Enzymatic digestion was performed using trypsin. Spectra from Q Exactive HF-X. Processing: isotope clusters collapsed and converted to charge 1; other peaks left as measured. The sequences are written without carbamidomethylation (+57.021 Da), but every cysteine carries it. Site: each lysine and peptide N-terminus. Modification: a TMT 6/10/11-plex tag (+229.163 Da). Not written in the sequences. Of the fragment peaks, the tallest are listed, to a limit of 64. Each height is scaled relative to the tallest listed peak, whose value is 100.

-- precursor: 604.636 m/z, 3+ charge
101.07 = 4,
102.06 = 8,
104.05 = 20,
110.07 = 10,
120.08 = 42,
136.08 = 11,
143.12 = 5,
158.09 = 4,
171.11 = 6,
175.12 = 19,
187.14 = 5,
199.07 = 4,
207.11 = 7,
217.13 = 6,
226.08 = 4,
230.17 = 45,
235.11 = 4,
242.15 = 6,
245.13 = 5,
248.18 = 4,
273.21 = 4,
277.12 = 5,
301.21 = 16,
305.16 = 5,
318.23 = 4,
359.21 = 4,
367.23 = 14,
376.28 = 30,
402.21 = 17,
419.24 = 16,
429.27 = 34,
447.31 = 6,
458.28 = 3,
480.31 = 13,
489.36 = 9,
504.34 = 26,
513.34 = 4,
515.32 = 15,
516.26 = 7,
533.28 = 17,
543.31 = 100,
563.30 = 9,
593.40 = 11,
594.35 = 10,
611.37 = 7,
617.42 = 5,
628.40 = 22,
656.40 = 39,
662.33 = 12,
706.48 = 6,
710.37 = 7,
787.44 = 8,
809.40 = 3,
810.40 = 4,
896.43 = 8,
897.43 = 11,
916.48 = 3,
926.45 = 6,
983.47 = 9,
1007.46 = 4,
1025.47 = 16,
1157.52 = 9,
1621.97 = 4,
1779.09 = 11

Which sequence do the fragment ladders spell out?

The 3+ precursor at m/z 604.636 corresponds to a neutral mass of 1810.886 Da.

y ladder from the C-terminus, baseline water + proton = 19.018:
y1 175.12: +156.10 = R
y3 419.24: +244.12 = tentatively F + P, or L/I + M, order unknown
y4 533.28: +114.04 = N
y5 662.33: +129.05 = E
y6 809.40: +147.07 = F
y7 896.43: +87.03 = S
y8 1025.47: +129.04 = E
Spacing between the final y ion and MH+: 786.42 = residues left unassigned

Reading the b ions from the N-terminus, with a proton (1.007) as the start:
b1 301.21: +300.20 = A with the terminal +229.16
b2 429.27: +128.06 = Q
b3 543.31: +114.04 = N
b4 656.40: +113.09 = L/I
b5 787.44: +131.04 = M
b6 916.48: +129.04 = E

Combined: AQNLMESFEN<244.12>R. These steps give only the mass of each gap. L is written for L/I.

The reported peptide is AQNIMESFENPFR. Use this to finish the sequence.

PF accounts for the 244.12 gap (calc. 244.121).
Its calculated mass is 1810.888 Da, and the precursor gives 1810.886.

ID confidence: almost certain, 99%
Peaks accounted for:
101.07 imm Q
102.06 imm E
104.05 imm M
120.08 imm F
158.09 y1-NH3
175.12 y1
207.11 internal SF-CO
217.13 internal PF-CO
230.17 whole tag
235.11 internal SF
245.13 internal PF
273.21 a1
277.12 internal FE
301.21 b1
305.16 y2-NH3
402.21 y3-NH3
419.24 y3
429.27 b2
515.32 a3
516.26 y4-NH3
533.28 y4
543.31 b3
628.40 a4
656.40 b4
662.33 y5
787.44 b5
809.40 y6
896.43 y7
916.48 b6
1007.46 y8-H2O
1025.47 y8